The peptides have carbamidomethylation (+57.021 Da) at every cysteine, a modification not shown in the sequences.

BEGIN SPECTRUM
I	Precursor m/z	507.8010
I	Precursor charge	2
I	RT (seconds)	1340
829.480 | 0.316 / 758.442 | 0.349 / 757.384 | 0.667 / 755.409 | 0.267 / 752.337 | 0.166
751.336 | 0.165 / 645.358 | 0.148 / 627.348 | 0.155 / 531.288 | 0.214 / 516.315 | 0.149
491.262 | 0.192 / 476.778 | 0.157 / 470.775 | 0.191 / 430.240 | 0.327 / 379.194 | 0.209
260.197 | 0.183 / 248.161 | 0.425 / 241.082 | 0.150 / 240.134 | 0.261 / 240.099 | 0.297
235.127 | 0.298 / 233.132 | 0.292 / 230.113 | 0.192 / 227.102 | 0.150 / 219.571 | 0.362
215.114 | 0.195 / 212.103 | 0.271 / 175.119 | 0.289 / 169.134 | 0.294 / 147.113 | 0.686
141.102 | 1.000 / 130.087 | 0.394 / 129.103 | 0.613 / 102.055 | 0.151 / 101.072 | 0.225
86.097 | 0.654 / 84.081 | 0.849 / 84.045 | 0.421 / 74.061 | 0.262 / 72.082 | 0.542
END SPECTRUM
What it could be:
- QKIEQQIK (prob. 50%)
- QKLEQQIK (prob. 50%)
Mass alone cannot separate the I and L versions.
Measured neutral mass: 1013.587 Da
Fragment assignments (top candidate):
* 147.113 = y(1)+
* 260.197 = y(2)+
* 516.315 = y(4)+
* 645.358 = y(5)+
* 758.442 = y(6)+
* 627.348 = b(5)+
* 755.409 = b(6)+
* 129.103 = y(1)-H2O+
* 130.087 = y(1)-NH3+
* 240.134 = b(2)-NH3+
* 101.072 = a(1)+
* 84.045 = imm E-H2O
* 84.081 = imm K-NH3
* 86.097 = imm L/I
* 102.055 = imm E

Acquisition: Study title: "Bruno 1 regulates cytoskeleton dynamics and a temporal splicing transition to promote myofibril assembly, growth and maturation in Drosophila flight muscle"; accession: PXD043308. organism=Drosophila melanogaster. Experimental condition: material: flight muscle. The peptides result from digestion with trypsin. Instrument and fragmentation method: Q Exactive HF, HCD.